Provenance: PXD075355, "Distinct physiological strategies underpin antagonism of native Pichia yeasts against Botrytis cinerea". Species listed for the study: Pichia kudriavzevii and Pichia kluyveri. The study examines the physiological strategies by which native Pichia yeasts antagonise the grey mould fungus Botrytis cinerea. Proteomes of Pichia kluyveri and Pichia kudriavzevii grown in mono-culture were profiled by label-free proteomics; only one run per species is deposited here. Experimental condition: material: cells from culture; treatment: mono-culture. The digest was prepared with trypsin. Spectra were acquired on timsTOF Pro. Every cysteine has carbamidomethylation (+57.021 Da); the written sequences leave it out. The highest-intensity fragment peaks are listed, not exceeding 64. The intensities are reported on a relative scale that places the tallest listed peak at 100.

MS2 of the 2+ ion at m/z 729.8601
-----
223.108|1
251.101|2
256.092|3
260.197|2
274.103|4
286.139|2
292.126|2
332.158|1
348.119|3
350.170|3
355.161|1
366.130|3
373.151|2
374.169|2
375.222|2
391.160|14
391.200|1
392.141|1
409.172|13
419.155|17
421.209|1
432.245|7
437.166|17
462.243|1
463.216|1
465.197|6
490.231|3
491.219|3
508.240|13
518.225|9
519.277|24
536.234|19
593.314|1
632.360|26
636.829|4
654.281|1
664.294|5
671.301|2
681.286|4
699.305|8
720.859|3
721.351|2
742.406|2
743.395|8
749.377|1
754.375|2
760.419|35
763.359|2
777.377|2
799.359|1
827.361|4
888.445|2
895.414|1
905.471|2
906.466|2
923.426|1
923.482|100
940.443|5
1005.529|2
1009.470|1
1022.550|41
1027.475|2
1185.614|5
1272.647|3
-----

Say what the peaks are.
223.11,SY-CO internal
251.10,SY internal
256.09,b3-H2O
260.20,y2
274.10,b3
286.14,GDI internal
332.16,SYV-H2O internal
348.12,DSY-H2O internal
350.17,SYV internal
366.13,DSY internal
375.22,y3
391.20,VYQ internal
409.17,a4
419.16,b4-H2O
432.25,y4
437.17,b4
462.24,y8++
465.20,DSYV internal
508.24,a5
518.23,b5-H2O
519.28,y5
536.23,b5
593.31,y10++
632.36,y6
636.83,y11++
671.30,a6
681.29,b6-H2O
699.31,b6
720.86,p-H2O++
721.35,p-NH3++
742.41,y7-H2O
743.40,y7-NH3
760.42,y7
799.36,a7
827.36,b7
905.47,y8-H2O
923.48,y8
940.44,b8
1005.53,y9-NH3
1009.47,b9-H2O
1022.55,y9
1027.48,b9
1185.61,y10
1272.65,y11

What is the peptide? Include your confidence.
1. ADSYVYQLSGDIK 99%

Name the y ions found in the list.
y2, y3, y4, y5, y6, y7, y8, y9, y10 and y11.

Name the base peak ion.
You are looking at y8 at m/z 923.482, which corresponds to the last 8 residues (YQLSGDIK), charge 1+.

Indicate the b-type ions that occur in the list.
b3, b4, b5, b6, b7, b8 and b9.